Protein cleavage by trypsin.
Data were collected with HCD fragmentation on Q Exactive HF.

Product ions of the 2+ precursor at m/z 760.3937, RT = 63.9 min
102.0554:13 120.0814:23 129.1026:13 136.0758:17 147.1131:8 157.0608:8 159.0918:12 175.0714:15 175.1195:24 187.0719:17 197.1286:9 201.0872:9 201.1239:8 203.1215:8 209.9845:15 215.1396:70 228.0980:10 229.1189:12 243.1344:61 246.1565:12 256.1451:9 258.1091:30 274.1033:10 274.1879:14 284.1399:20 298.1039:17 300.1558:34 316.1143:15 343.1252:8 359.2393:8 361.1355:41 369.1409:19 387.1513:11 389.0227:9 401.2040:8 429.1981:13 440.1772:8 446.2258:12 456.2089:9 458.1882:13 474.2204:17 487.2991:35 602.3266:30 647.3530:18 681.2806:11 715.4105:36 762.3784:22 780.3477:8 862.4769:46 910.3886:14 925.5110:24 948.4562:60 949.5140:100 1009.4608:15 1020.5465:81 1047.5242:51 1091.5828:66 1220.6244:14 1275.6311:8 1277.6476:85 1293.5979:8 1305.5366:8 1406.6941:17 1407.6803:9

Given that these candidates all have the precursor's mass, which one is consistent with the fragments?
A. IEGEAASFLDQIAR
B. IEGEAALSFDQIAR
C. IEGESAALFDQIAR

Option A. How many b and y ions does each candidate match? 16 for A, 14 for B and 13 for C.

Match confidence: confident
What each peak is:
175.1195  y1
246.1565  y2
359.2393  y3
487.2991  y4
602.3266  y5
715.4105  y6
862.4769  y7
949.5140  y8
1020.5465  y9
1091.5828  y10
1220.6244  y11
1277.6476  y12
1406.6941  y13
243.1344  b2
300.1558  b3
429.1981  b4
215.1396  a2
401.2040  a4
187.0719  int EG
201.0872  int EA
201.1239  int LD-CO
229.1189  int LD
258.1091  int GEA
298.1039  int EGE-H2O
316.1143  int EGE
387.1513  int EGEA
102.0554  imm E
120.0814  imm F